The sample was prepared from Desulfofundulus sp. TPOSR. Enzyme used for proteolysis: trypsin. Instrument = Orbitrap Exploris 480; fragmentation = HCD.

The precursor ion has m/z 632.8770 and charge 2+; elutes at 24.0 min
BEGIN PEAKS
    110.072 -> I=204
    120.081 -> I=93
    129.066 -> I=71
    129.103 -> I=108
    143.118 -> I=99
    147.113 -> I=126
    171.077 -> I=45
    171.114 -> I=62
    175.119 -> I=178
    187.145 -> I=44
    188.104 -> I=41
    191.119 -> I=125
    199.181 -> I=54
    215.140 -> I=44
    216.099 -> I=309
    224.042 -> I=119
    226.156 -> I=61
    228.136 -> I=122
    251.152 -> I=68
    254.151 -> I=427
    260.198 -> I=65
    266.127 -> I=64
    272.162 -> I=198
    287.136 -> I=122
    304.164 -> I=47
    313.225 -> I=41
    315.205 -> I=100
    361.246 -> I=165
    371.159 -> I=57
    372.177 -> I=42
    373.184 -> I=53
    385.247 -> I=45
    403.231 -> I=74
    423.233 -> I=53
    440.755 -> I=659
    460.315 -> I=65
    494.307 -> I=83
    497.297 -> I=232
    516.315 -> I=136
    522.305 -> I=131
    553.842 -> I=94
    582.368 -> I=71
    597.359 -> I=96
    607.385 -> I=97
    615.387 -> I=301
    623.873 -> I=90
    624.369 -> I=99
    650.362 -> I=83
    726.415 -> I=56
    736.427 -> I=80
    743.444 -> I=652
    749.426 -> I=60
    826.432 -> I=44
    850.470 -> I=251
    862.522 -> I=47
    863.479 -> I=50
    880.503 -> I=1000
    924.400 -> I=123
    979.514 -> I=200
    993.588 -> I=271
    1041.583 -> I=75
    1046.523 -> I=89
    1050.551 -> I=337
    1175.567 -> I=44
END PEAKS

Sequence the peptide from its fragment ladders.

The 2+ precursor ion, m/z 632.8770, has neutral mass 1263.739 Da.

Here is the y series, read from the C-terminus and starting from water plus a proton (19.018):
y1 175.119: +156.101 = R
y2 304.164: +129.045 = E
y3 403.231: +99.067 = V
y4 516.315: +113.084 = L/I
y5 615.387: +99.072 = V
y6 743.444: +128.057 = Q
y7 880.503: +137.059 = H
y8 993.588: +113.085 = L/I
Remainder from the last y ion to MH+: 271.16 = a gap of unknown composition

b-ion series, N-terminus onward, starting at 1.007 (a proton):
b? 272.162: +271.155 = a gap of unknown composition
b? 385.247: +113.085 = L/I
b? 522.305: +137.058 = H
b? 650.362: +128.057 = Q
b? 749.426: +99.064 = V
b? 862.522: +113.096 = L/I
MH+ - H2O - last b ion: 384.21 = a gap of unknown composition

The steps fix [gap 271.155]LHQVLVER, where a mass stands for residues that they leave open. Each L may be isoleucine.

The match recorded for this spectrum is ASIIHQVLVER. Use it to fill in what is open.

- ASI: calculated 271.153, observed 271.155
The peptide's calculated mass is 1263.730 Da.

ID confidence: 99%
Explained peaks:
| m/z | ion |
|---|---|
| 110.072 | H immonium |
| 175.119 | y1 |
| 228.136 | int. QV |
| 251.152 | int. IH |
| 254.151 | b3-H2O |
| 266.127 | int. HQ |
| 272.162 | b3 |
| 287.136 | y2-NH3 |
| 304.164 | y2 |
| 385.247 | b4 |
| 403.231 | y3 |
| 440.755 | y7^2 |
| 494.307 | a5 |
| 497.297 | y8^2 |
| 516.315 | y4 |
| 522.305 | b5 |
| 553.842 | y9^2 |
| 597.359 | y10^2 |
| 615.387 | y5 |
| 623.873 | prec-H2O^2 |
| 624.369 | prec-NH3^2 |
| 650.362 | b6 |
| 726.415 | y6-NH3 |
| 743.444 | y6 |
| 749.426 | b7 |
| 862.522 | b8 |
| 863.479 | y7-NH3 |
| 880.503 | y7 |
| 993.588 | y8 |